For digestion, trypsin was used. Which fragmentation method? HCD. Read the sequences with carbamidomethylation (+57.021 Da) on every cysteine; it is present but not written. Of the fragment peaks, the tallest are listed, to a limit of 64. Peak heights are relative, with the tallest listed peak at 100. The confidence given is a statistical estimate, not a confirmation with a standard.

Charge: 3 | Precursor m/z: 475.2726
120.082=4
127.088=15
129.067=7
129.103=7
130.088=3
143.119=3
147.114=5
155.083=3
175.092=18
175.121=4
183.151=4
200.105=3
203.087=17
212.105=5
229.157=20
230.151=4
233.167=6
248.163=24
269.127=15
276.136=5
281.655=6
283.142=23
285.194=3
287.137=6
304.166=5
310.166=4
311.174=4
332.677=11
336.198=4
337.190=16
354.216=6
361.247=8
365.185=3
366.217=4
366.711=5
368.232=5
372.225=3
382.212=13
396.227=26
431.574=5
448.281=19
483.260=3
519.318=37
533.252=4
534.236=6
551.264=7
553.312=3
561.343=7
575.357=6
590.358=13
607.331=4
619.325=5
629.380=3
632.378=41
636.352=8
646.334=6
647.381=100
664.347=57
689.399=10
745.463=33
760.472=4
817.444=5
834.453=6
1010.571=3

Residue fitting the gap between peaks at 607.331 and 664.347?
Difference 57.016, in line with glycine (G) (residue mass 57.021).

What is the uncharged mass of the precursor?
1422.796 Da, which is the difference m/z − 1.00728 multiplied by 3.

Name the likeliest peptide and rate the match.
{"LPGQPNGLGAASITK": 0.99}

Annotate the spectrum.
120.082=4 unassigned
127.088=15 internal-PG-28
129.067=7 internal-GA
129.103=7 y1-18
130.088=3 y1-17
143.119=3 unassigned
147.114=5 y1
155.083=3 internal-PG
175.092=18 unassigned
175.121=4 unassigned
183.151=4 a2
200.105=3 internal-GAA
203.087=17 unassigned
212.105=5 internal-PN
229.157=20 unassigned
230.151=4 y2-18
233.167=6 unassigned
248.163=24 y2
269.127=15 internal-PNG
276.136=5 unassigned
281.655=6 unassigned
283.142=23 internal-PGQ
285.194=3 unassigned
287.137=6 internal-GAAS
304.166=5 unassigned
310.166=4 unassigned
311.174=4 unassigned
332.677=11 unassigned
336.198=4 unassigned
337.190=16 unassigned
354.216=6 unassigned
361.247=8 y3
365.185=3 unassigned
366.217=4 unassigned
366.711=5 unassigned
368.232=5 a4
372.225=3 y8-17(2+)
382.212=13 internal-PNGL
396.227=26 b4
431.574=5 unassigned
448.281=19 y4
483.260=3 unassigned
519.318=37 y5
533.252=4 unassigned
534.236=6 unassigned
551.264=7 internal-PGQPNG
553.312=3 unassigned
561.343=7 unassigned
575.357=6 unassigned
590.358=13 y6
607.331=4 b6
619.325=5 unassigned
629.380=3 unassigned
632.378=41 unassigned
636.352=8 a7
646.334=6 b7-18
647.381=100 y7
664.347=57 b7
689.399=10 unassigned
745.463=33 unassigned
760.472=4 unassigned
817.444=5 unassigned
834.453=6 b9
1010.571=3 y11-18

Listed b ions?
b4, b6, b7 and b9.